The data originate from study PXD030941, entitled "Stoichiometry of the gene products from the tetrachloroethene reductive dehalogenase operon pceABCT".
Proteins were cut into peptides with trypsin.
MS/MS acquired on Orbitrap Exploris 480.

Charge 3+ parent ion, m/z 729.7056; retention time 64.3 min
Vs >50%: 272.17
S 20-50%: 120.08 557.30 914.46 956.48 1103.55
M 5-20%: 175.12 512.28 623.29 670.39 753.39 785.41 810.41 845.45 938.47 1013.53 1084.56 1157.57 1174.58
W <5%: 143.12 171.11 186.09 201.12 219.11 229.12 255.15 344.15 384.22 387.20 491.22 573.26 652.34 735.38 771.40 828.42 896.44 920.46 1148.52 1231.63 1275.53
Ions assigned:
175.12,y1 +R
272.17,y2 +P
387.20,y3 +D
557.30,y5 +GI
670.39,y6 +L
785.41,y7 +D
914.46,y8 +E
1013.53,y9 +V
1084.56,y10 +A
1231.63,y11 +F
384.22,b4
512.28,b5 +Q
771.40,b8 +GTT
828.42,b9 +G
956.48,b10 +Q
1103.55,b11 +F
1174.58,b12 +A
255.15,y2-NH3
896.44,y8-H2O
652.34,b7-H2O
753.39,b8-H2O
810.41,b9-H2O
938.47,b10-H2O
1157.57,b12-NH3
143.12,internal AV-CO
171.11,internal AV
186.09,internal QG
201.12,internal VE-CO
219.11,internal FA
229.12,internal VE
344.15,internal VED
120.08,imm. F
Peptide call: VGVQQGTTGQFAVEDLGIDPR - 0.99
Mods: none | Elemental formula: C94H151N27O33 | Precursor error: -0.8 ppm | Measured neutral mass: 2186.095 Da